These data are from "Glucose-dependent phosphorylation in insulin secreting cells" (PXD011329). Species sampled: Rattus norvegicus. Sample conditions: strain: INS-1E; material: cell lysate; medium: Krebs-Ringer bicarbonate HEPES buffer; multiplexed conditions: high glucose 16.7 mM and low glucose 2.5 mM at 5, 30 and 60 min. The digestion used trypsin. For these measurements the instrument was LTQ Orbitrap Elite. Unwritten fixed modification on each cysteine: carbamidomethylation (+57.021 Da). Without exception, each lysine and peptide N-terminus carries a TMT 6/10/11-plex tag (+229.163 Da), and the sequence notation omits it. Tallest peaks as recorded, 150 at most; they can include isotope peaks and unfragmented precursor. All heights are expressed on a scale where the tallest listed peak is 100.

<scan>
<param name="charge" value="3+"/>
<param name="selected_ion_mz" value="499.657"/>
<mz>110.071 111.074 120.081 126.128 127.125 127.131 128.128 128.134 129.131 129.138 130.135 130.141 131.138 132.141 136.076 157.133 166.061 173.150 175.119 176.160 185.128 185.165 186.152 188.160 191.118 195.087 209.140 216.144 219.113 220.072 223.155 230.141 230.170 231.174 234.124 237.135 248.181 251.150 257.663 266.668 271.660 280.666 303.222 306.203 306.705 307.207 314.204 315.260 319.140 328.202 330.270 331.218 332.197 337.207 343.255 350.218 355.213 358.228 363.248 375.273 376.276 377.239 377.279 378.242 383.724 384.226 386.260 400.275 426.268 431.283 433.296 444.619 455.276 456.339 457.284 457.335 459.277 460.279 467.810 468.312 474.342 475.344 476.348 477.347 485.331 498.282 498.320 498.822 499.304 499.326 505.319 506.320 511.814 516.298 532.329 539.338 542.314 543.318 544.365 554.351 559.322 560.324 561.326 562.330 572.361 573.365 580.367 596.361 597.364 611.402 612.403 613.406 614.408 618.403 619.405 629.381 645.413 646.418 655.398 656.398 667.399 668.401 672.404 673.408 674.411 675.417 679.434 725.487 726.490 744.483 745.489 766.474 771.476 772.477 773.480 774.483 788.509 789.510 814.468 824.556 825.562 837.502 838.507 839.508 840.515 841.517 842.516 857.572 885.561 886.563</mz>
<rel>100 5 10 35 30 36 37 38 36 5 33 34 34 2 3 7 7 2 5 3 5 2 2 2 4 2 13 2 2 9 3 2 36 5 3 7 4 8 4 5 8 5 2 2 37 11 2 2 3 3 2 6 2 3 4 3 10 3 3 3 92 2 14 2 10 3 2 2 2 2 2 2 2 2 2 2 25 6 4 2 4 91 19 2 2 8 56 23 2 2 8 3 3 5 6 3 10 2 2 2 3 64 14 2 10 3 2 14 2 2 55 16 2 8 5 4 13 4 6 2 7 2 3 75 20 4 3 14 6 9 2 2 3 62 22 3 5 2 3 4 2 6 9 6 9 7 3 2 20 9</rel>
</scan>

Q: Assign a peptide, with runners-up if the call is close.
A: TQTLVIHVK [0.99]

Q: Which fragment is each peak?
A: immonium H 110.071, immonium H isotope 111.074, reporter 126.128, reporter 127.125, reporter 127.131, reporter 128.128, reporter 128.134, reporter 129.131, reporter 129.138, reporter 130.135, reporter 130.141, reporter 131.138, reporter isotope 132.141, int HV-CO 209.140, int IH-CO 223.155, whole tag 230.170, whole tag isotope 231.174, int HV 237.135, int IH 251.150, a1 303.222, y3++ 306.705, y3++ isotope 307.207, b1 331.218, int VIH 350.218, y4++ 363.248, y1 376.276, y1 isotope 377.279, a2 431.283, y2-H2O 457.335, b2 459.277, b2 isotope 460.279, y2 475.344, y2 isotope 476.348, y2 2nd isotope 477.347, b7++ 511.814, a3 532.329, b3-H2O 542.314, b3-H2O isotope 543.318, b3 560.324, b3 isotope 561.326, b3 2nd isotope 562.330, y3 612.403, y3 isotope 613.406, y3 2nd isotope 614.408, a4 645.413, a4 isotope 646.418, b4-H2O 655.398, b4-H2O isotope 656.398, b4 673.408, b4 isotope 674.411, b4 2nd isotope 675.417, y4 725.487, y4 isotope 726.490, a5 744.483, a5 isotope 745.489, b5 772.477, b5 isotope 773.480, b5 2nd isotope 774.483, y5 824.556, y5 isotope 825.562, a6 857.572, b6 885.561, b6 isotope 886.563

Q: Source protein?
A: Synaptotagmin-like protein 4 (Sytl4, Q8VHQ7), residues 371 to 379.

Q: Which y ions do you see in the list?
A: y1, y2, y3, y4 and y5.